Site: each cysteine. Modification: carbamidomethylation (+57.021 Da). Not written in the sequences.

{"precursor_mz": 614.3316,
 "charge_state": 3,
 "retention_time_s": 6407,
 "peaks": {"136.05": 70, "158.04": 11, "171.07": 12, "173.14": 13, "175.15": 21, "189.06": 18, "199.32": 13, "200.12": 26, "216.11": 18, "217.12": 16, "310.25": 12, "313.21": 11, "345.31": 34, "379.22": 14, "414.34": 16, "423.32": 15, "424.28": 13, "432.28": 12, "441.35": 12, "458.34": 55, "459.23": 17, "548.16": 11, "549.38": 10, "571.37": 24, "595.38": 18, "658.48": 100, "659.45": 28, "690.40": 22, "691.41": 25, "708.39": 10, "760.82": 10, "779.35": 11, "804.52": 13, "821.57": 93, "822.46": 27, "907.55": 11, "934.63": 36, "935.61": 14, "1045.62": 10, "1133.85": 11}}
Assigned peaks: 175.15 is y1+, 345.31 is y3+, 173.14 is y3++, 458.34 is y4+, 571.37 is y5+, 658.48 is y6+, 821.57 is y7+, 934.63 is y8+, 1133.85 is y10+, 432.28 is b4+, 595.38 is b5+, 708.39 is b6+, 779.35 is b7+, 907.55 is b8+, 158.04 is y1-NH3+, 441.35 is y4-NH3+, 1045.62 is y9-NH3+, 690.40 is b6-H2O+, 691.41 is b6-NH3+, 189.06 is a2+, 136.05 is Imm-Y, 459.23 is y4+ isotope, 659.45 is y6+ isotope, 822.46 is y7+ isotope, 935.61 is y8+ isotope
Shortlist:
* SESQYLAQLYSIIGIR | very high
Mods: none
Monoisotopic mass: 1839.9731 Da
Precursor error: -0.1 ppm
Share of listed intensity explained: 77%
Cleavages seen: 11 of 15
Protein: Nuclease (MSMEI_0363, I7G300)
Location: 182-197
Species: Mycolicibacterium smegmatis
Precursor neutral mass: 1839.973 Da
Order not shown by the fragments: S1-Q4, G14-I15

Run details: Origin (species): Mycolicibacterium smegmatis. The digestion used trypsin. The measurements were made on Orbitrap Fusion. Fragment masses are of low resolution, good to about 0.5 m/z.